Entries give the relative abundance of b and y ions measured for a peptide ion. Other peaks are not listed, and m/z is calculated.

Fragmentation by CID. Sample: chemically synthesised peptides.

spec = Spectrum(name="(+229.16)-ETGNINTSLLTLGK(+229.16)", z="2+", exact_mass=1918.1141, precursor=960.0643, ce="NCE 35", data=[(359.213, 28, "b1"), (376.276, 24, "y1"), (433.297, 88, "y2"), (460.260, 17, "b2"), (480.818, 4, "y7²⁺"), (517.282, 13, "b3"), (546.381, 56, "y3"), (631.325, 94, "b4"), (647.429, 100, "y4"), (744.409, 66, "b5"), (760.513, 75, "y5"), (858.452, 64, "b6"), (873.597, 39, "y6"), (959.500, 1, "b7"), (960.629, 5, "y7"), (1046.532, 38, "b8"), (1061.677, 49, "y8"), (1159.616, 60, "b9"), (1175.720, 91, "y9"), (1272.700, 75, "b10"), (1288.804, 27, "y10"), (1373.747, 36, "b11"), (1402.847, 10, "y11"), (1459.868, 26, "y12"), (1486.831, 19, "b12"), (1543.853, 22, "b13"), (1560.916, 39, "y13")])

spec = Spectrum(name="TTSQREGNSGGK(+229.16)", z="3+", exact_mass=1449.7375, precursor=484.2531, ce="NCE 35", data=[(203.103, 11, "b2"), (289.179, 4, "y4²⁺"), (290.135, 2, "b3"), (346.200, 2, "y5²⁺"), (374.711, 2, "y6²⁺"), (376.276, 3, "y1"), (380.683, 1, "b7²⁺"), (418.193, 3, "b4"), (433.297, 21, "y2"), (437.704, 11, "b8²⁺"), (439.232, 11, "y7²⁺"), (490.319, 21, "y3"), (509.731, 4, "b10²⁺"), (517.283, 10, "y8²⁺"), (574.294, 2, "b5"), (577.351, 8, "y4"), (581.312, 8, "y9²⁺"), (624.828, 100, "y10²⁺"), (675.352, 2, "y11²⁺"), (760.358, 3, "b7"), (874.401, 2, "b8")])

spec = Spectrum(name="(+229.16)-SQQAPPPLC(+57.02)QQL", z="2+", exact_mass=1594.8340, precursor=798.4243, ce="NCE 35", data=[(388.219, 1, "y3"), (445.261, 1, "b2"), (548.250, 6, "y4"), (573.319, 10, "b3"), (644.357, 100, "b4"), (741.409, 6, "b5"), (758.387, 2, "y6"), (838.462, 1, "b6"), (855.439, 5, "y7"), (935.515, 3, "b7"), (952.492, 81, "y8"), (1023.529, 7, "y9"), (1048.599, 11, "b8"), (1151.588, 1, "y10"), (1208.630, 6, "b9"), (1279.646, 1, "y11"), (1336.688, 3, "b10")])

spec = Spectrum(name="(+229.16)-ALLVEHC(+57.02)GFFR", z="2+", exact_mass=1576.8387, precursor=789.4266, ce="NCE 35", data=[(301.207, 51, "b1"), (322.187, 5, "y2"), (343.658, 9, "y5²⁺"), (414.291, 54, "b2"), (446.776, 8, "b6²⁺"), (469.256, 3, "y3"), (476.708, 1, "y7²⁺"), (526.277, 28, "y4"), (527.375, 86, "b3"), (555.302, 22, "b8²⁺"), (626.444, 47, "b4"), (628.837, 19, "b9²⁺"), (639.327, 5, "y10²⁺"), (686.308, 24, "y5"), (702.371, 100, "b10²⁺"), (755.486, 81, "b5"), (823.367, 89, "y6"), (892.545, 22, "b6"), (952.409, 49, "y7"), (1051.478, 56, "y8"), (1052.576, 52, "b7"), (1109.598, 8, "b8"), (1164.562, 42, "y9"), (1256.666, 5, "b9"), (1277.646, 30, "y10"), (1403.734, 14, "b10")])

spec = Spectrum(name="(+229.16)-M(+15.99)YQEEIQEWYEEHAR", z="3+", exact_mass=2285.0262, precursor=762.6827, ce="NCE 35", data=[(377.206, 23, "b1"), (383.215, 18, "y3"), (402.685, 14, "y6²⁺"), (495.725, 18, "y7²⁺"), (512.258, 36, "y4"), (540.269, 18, "b2"), (560.246, 23, "y8²⁺"), (624.276, 23, "y9²⁺"), (641.300, 68, "y5"), (668.328, 36, "b3"), (680.818, 23, "y10²⁺"), (745.339, 41, "y11²⁺"), (797.370, 27, "b4"), (804.363, 95, "y6"), (809.860, 5, "y12²⁺"), (873.890, 9, "y13²⁺"), (926.413, 100, "b5"), (955.421, 23, "y14²⁺"), (990.443, 86, "y7"), (1020.946, 27, "b13²⁺"), (1039.497, 64, "b6"), (1056.464, 32, "b14²⁺"), (1119.485, 50, "y8"), (1167.555, 18, "b7"), (1247.544, 27, "y9"), (1296.598, 36, "b8")])

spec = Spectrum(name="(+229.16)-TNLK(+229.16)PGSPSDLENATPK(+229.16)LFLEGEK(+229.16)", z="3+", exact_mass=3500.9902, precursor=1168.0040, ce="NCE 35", data=[(376.276, 10, "y1"), (445.261, 5, "b2"), (458.305, 4, "b4²⁺"), (505.318, 3, "y2"), (535.342, 1, "b6²⁺"), (558.345, 7, "b3"), (562.340, 24, "y3"), (578.858, 3, "b7²⁺"), (627.385, 1, "b8²⁺"), (670.901, 1, "b9²⁺"), (691.382, 9, "y4"), (711.442, 1, "y8²⁺"), (728.414, 27, "b10²⁺"), (759.968, 76, "y9²⁺"), (784.956, 5, "b11²⁺"), (804.466, 12, "y5"), (810.492, 16, "y10²⁺"), (846.011, 13, "y11²⁺"), (849.477, 13, "b12²⁺"), (903.032, 29, "y12²⁺"), (906.499, 22, "b13²⁺"), (915.603, 100, "b4"), (942.017, 31, "b14²⁺"), (951.535, 23, "y6"), (967.554, 6, "y13²⁺"), (992.541, 23, "b15²⁺"), (1012.656, 4, "b5"), (1024.096, 44, "y14²⁺"), (1041.068, 2, "b16²⁺"), (1064.619, 20, "y7"), (1069.677, 6, "b6"), (1081.609, 8, "y15²⁺"), (1125.125, 9, "y16²⁺"), (1156.709, 11, "b7"), (1173.651, 9, "y17²⁺"), (1217.167, 5, "y18²⁺"), (1219.697, 13, "b17²⁺"), (1245.678, 6, "y19²⁺"), (1253.762, 3, "b8"), (1276.239, 24, "b18²⁺"), (1294.205, 92, "y20²⁺"), (1340.794, 6, "b9"), (1349.773, 11, "b19²⁺"), (1406.315, 21, "b20²⁺"), (1421.877, 4, "y8"), (1455.821, 43, "b10"), (1470.836, 59, "b21²⁺"), (1472.834, 20, "y21²⁺"), (1499.347, 5, "b22²⁺"), (1518.930, 83, "y9"), (1529.376, 4, "y22²⁺"), (1563.868, 18, "b23²⁺"), (1568.905, 4, "b11"), (1586.397, 12, "y23²⁺"), (1619.977, 19, "y10"), (1691.014, 5, "y11"), (1697.947, 14, "b12"), (1805.057, 8, "y12"), (1811.990, 7, "b13"), (1883.027, 10, "b14"), (1934.100, 3, "y13"), (1984.075, 15, "b15")])

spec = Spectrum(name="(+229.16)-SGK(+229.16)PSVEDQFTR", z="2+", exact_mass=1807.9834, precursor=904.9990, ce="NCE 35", data=[(317.202, 2, "b1"), (374.224, 1, "b2"), (423.235, 2, "y3"), (507.821, 3, "b6²⁺"), (551.294, 90, "y4"), (572.342, 4, "b7²⁺"), (629.856, 24, "b8²⁺"), (666.321, 22, "y5"), (693.885, 11, "b9²⁺"), (731.482, 47, "b3"), (817.943, 12, "b11²⁺"), (828.534, 8, "b4"), (894.432, 1, "y7"), (915.566, 2, "b5"), (981.464, 2, "y8"), (1014.635, 6, "b6"), (1078.516, 51, "y9"), (1143.677, 20, "b7"), (1258.704, 100, "b8"), (1386.763, 3, "b9"), (1435.774, 2, "y10"), (1492.796, 6, "y11"), (1533.831, 3, "b10"), (1634.879, 8, "b11")])

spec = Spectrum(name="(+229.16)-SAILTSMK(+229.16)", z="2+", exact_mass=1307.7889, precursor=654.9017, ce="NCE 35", data=[(317.202, 22, "b1"), (376.276, 29, "y1"), (388.239, 50, "b2"), (501.323, 81, "b3"), (507.316, 25, "y2"), (594.348, 50, "y3"), (614.407, 64, "b4"), (695.396, 85, "y4"), (715.455, 30, "b5"), (802.487, 18, "b6"), (808.480, 100, "y5"), (921.564, 36, "y6"), (933.528, 10, "b7"), (992.601, 30, "y7")])

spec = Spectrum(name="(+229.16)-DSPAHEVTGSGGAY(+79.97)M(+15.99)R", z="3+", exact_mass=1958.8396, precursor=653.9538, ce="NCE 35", data=[(322.154, 1, "y2"), (345.197, 5, "b1"), (347.125, 1, "y5²⁺"), (369.193, 31, "b5²⁺"), (432.229, 2, "b2"), (433.714, 100, "b6²⁺"), (483.248, 87, "b7²⁺"), (498.186, 4, "y9²⁺"), (529.282, 1, "b3"), (533.772, 39, "b8²⁺"), (547.720, 2, "y10²⁺"), (562.283, 23, "b9²⁺"), (565.184, 8, "y3"), (600.319, 31, "b4"), (605.799, 13, "b10²⁺"), (612.242, 7, "y11²⁺"), (634.309, 24, "b11²⁺"), (636.221, 23, "y4"), (662.820, 2, "b12²⁺"), (680.771, 4, "y12²⁺"), (693.243, 18, "y5"), (698.339, 11, "b13²⁺"), (737.378, 11, "b5"), (750.264, 25, "y6"), (808.332, 5, "y15²⁺"), (819.854, 7, "b14²⁺"), (837.296, 17, "y7"), (866.421, 3, "b6"), (893.371, 2, "b15²⁺"), (894.318, 39, "y8"), (965.489, 2, "b7"), (995.365, 35, "y9"), (1094.434, 10, "y10"), (1223.476, 2, "y11")])

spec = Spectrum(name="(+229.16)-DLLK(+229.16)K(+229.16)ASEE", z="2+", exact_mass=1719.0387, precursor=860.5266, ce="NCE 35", data=[(345.197, 17, "b1"), (458.281, 7, "b2"), (571.365, 4, "b3"), (575.348, 4, "y6²⁺"), (631.890, 4, "y7²⁺"), (643.444, 28, "b5²⁺"), (678.963, 30, "b6²⁺"), (688.432, 100, "y8²⁺"), (722.479, 23, "b7²⁺"), (787.000, 95, "b8²⁺"), (792.430, 14, "y5"), (928.623, 8, "b4"), (1149.688, 9, "y6"), (1262.772, 6, "y7"), (1375.856, 13, "y8")])

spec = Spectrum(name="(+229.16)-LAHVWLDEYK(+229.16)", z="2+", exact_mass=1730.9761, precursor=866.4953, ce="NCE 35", data=[(343.254, 34, "b1"), (376.276, 25, "y1"), (414.291, 36, "b2"), (532.808, 5, "b7²⁺"), (539.339, 27, "y2"), (541.790, 1, "y6²⁺"), (551.350, 68, "b3"), (591.324, 5, "y7²⁺"), (597.329, 5, "b8²⁺"), (650.419, 86, "b4"), (659.853, 5, "y8²⁺"), (668.382, 94, "y3"), (678.861, 2, "b9²⁺"), (695.372, 2, "y9²⁺"), (783.409, 48, "y4"), (836.498, 36, "b5"), (896.493, 30, "y5"), (949.582, 34, "b6"), (1064.609, 88, "b7"), (1082.572, 100, "y6"), (1181.640, 34, "y7"), (1193.652, 9, "b8"), (1318.699, 35, "y8"), (1356.715, 12, "b9"), (1389.736, 24, "y9")])

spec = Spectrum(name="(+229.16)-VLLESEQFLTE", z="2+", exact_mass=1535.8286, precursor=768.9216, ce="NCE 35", data=[(249.108, 47, "y2"), (329.239, 13, "b1"), (362.192, 27, "y3"), (442.323, 20, "b2"), (509.261, 47, "y4"), (555.407, 40, "b3"), (637.319, 33, "y5"), (684.449, 67, "b4"), (853.394, 27, "y7"), (900.524, 33, "b6"), (982.436, 20, "y8"), (1028.583, 60, "b7"), (1175.651, 60, "b8"), (1208.604, 13, "y10"), (1288.735, 100, "b9")])

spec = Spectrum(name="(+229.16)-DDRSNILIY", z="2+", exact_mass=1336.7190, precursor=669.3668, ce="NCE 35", data=[(295.165, 2, "y2"), (345.197, 6, "b1"), (409.204, 6, "b5²⁺"), (460.224, 7, "b2"), (465.746, 13, "b6²⁺"), (521.333, 5, "y4"), (522.288, 74, "b7²⁺"), (578.830, 100, "b8²⁺"), (616.325, 2, "b3"), (817.400, 2, "b5"), (878.509, 6, "y7"), (930.484, 3, "b6"), (993.536, 7, "y8"), (1043.568, 9, "b7"), (1156.652, 2, "b8")])